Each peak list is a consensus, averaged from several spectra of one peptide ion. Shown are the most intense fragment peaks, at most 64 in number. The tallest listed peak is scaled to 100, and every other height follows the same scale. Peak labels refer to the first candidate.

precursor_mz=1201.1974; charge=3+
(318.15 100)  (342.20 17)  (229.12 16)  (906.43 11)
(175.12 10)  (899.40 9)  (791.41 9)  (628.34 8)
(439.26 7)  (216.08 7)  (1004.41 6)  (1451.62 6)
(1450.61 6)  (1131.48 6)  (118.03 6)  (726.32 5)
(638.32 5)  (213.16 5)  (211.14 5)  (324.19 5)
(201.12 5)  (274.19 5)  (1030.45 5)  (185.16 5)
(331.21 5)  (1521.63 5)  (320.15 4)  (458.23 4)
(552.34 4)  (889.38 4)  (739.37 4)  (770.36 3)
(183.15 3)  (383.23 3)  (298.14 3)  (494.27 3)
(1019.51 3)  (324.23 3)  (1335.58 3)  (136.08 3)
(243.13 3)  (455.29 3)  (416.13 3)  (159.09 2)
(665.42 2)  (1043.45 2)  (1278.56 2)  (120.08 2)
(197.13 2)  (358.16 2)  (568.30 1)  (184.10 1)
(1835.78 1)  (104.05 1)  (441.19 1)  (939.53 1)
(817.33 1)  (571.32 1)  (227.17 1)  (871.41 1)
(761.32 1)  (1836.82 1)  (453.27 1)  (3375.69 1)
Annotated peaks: 175.12: y1, 274.19: y2, 331.21: y3, 494.27: y4, 638.32: y6, 739.37: y7, 899.40: y8, 1030.45: y9, 1131.48: y10, 1278.56: y11, 1335.58: y12, 1450.61: y13, 1521.63: y14, 761.32: y14++, 213.16: b2, 383.23: b4-H2O, 871.41: b8-H2O, 185.16: a2, 358.16: internal IED, 104.05: imm(M), 120.08: imm(F), 136.08: imm(Y), 159.09: imm(W), 1451.62: y13 isotope
Candidate: IVSTIEDMQWMVDTVNSMAN(deam)GFTMC(cam)TGSYGVR, 90%
Elemental formula: C152H237N39O52S5; Cleavages seen: 14 of 31; From protein: Mannonate dehydratase (uxuA, P24215); Order not shown by the fragments: I1-V2, S3-M18, G27-S28

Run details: Sample from Escherichia coli. Precursor fragmentation: HCD.